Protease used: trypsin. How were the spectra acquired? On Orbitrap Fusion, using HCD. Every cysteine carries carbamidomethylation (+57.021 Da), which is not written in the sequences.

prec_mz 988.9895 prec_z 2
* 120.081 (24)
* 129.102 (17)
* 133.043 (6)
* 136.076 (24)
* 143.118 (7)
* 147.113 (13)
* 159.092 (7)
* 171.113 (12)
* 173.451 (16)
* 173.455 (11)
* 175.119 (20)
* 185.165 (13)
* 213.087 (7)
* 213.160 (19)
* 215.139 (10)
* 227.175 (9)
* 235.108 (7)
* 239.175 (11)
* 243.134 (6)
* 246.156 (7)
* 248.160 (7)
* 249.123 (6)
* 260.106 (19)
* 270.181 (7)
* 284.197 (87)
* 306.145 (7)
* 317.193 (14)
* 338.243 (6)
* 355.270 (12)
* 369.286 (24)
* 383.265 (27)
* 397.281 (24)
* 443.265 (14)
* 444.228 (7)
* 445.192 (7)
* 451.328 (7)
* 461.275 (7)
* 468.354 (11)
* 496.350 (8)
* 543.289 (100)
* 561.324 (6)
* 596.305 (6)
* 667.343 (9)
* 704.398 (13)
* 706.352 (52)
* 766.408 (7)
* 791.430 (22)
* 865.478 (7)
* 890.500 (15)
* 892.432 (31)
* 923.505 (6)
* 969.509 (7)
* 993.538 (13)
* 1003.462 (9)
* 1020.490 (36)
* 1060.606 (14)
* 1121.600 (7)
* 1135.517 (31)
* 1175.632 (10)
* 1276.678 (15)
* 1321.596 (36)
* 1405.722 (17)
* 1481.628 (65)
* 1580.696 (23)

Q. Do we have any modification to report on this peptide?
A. The answer is no.

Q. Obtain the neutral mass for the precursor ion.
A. First m/z − 1.00728, then × 2: 1975.964 Da.

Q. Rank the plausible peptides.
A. LGLLVCWDQWYPEAAR (prob. 0.99)

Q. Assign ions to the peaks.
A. 133.043 = immonium C(cam), 136.076 = immonium Y, 143.118 = a2, 159.092 = immonium W, 171.113 = b2, 175.119 = y1, 185.165 = LV-CO internal, 213.160 = LV internal, 227.175 = LL internal, 246.156 = y2, 260.106 = VC internal, 284.197 = b3, 317.193 = y3, 369.286 = a4, 383.265 = GLLV internal, 397.281 = b4, 468.354 = a5, 496.350 = b5, 543.289 = y5, 706.352 = y6, 892.432 = y7, 1003.462 = y8-NH3, 1020.490 = y8, 1135.517 = y9, 1321.596 = y10, 1481.628 = y11, 1580.696 = y12